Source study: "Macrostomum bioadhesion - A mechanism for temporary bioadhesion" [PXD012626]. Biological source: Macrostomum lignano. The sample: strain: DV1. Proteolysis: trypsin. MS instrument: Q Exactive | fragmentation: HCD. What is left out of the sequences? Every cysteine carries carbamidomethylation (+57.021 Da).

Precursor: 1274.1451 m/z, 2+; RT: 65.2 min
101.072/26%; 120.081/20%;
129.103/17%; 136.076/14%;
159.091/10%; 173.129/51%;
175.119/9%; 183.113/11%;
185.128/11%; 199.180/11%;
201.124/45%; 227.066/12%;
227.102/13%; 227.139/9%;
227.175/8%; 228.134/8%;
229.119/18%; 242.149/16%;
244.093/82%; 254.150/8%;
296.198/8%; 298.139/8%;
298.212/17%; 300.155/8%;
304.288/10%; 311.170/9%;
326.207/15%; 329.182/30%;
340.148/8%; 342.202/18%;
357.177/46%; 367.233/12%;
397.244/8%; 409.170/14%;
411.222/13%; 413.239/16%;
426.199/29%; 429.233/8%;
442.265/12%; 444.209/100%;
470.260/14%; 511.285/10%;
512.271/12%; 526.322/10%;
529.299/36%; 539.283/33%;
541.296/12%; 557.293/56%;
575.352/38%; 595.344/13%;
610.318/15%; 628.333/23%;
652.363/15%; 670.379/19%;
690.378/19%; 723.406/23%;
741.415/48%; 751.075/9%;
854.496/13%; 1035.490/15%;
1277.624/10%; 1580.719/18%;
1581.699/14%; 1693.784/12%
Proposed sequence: SLQDIIAILGMDELSEEDRLTVS [0.99]
PTMs: none | Chemical formula: C108H183N27O41S | Theoretical neutral mass: 2546.2785 Da | Mass error: -1.1 ppm | Bond coverage: 12 of 22 | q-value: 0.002 | Specificity: one end was not made by the enzyme
Assignments: immonium Q (101.07), a2 (173.13), b2-H2O (183.11), IA internal (185.13), II-CO internal (199.18), b2 (201.12), II internal (227.18), DI internal (229.12), LQ internal (242.15), QD internal (244.09), IIA internal (298.21), b3-H2O (311.17), b3 (329.18), DII internal (342.20), LQD internal (357.18), DIIA internal (413.24), b4-H2O (426.20), b4 (444.21), LQDI internal (470.26), a5 (529.30), b5-H2O (539.28), b5 (557.29), y5 (575.35), b6-H2O (652.36), b6 (670.38), y6 (690.38), b7-H2O (723.41), b7 (741.42), b8 (854.50), y9 (1035.49), y11 (1277.62), y14 (1580.72), y15 (1693.78)